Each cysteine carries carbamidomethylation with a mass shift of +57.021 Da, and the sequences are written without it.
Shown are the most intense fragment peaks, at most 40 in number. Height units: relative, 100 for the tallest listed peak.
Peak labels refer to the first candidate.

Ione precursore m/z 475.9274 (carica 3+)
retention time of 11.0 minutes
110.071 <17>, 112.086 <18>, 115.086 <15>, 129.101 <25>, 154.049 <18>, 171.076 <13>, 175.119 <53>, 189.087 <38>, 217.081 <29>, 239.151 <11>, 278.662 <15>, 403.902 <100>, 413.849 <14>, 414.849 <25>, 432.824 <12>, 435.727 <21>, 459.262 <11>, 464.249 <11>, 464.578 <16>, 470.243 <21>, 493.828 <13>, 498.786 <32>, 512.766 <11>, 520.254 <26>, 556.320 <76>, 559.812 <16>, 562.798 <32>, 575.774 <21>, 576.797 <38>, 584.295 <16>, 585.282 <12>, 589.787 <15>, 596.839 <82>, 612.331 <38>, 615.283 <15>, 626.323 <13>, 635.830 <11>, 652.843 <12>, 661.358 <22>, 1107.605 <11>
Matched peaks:
ion	m/z
y1	175.119
y4	459.262
y5	556.320
y5^2	278.662
y9^2	498.786
y11^3	403.902
b2	217.081
b6	615.283
b8^2	435.727
b10^2	512.766
b11^2	576.797
b12^2	626.323
y11-17^2	596.839
y12-17^2	661.358
a2	189.087
parent-17^3	470.243
imm(R-17)	112.086
Top hit: SEGRGQVRPGQVR 99%
Matched intensity: 60%
Backbone bonds with an ion: 8 of 12
Neutral mass: 1424.760 Da
Residues whose order the peaks leave open: S1-E2, G3-R4, G5-Q6, V7-R8

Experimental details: Experimental condition: run type: standard. Ions fragmented via HCD. No biological sample was used; the peptides were synthesised.